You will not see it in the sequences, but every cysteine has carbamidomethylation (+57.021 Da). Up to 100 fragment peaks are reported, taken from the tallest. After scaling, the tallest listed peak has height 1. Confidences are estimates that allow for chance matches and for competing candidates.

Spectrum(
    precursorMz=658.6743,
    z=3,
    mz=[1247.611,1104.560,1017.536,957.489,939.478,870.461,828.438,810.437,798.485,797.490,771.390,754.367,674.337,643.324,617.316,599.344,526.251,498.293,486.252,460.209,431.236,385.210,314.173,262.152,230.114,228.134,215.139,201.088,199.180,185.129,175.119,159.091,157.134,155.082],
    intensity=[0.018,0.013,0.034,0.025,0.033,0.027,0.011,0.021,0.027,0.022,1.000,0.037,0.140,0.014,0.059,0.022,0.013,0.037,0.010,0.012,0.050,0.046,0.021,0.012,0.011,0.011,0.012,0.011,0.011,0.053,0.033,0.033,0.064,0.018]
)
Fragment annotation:
int(PG): 155.08
a2: 157.13
imm(W): 159.09
y1: 175.12
b2: 185.13
int(EA): 201.09
int(IT): 215.14
int(TQ): 230.11
b3: 314.17
b4: 385.21
y4: 431.24
int(TQTE): 460.21
b5: 498.29
b6: 599.34
y5: 617.32
y6: 674.34
y7-NH3: 754.37
y7: 771.39
b8-H2O: 810.44
b8: 828.44
y8: 870.46
b9-H2O: 939.48
b9: 957.49
y9: 1017.54
b10: 1104.56
y11: 1247.61
Hits:
#1 ALEAITQTEFVPGWGQAR (0.99)
Modifications: none; Chemical formula: C89H136N24O27; Monoisotopic mass: 1973.0007 Da; Mass error: +0.2 ppm; Protein match: Isoleucine--tRNA ligase (ileS, Q9HVM4); Precursor neutral mass: 1973.001 Da

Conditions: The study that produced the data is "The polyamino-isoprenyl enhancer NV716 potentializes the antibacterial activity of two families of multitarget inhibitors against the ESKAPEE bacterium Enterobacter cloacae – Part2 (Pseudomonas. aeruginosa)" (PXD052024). Organism(s): Pseudomonas aeruginosa BWHPSA046. Enzymatic digestion was performed using trypsin. MS instrument: Q Exactive Plus. Multiply charged fragments may be listed at their singly charged m/z, since the data were charge-deconvoluted.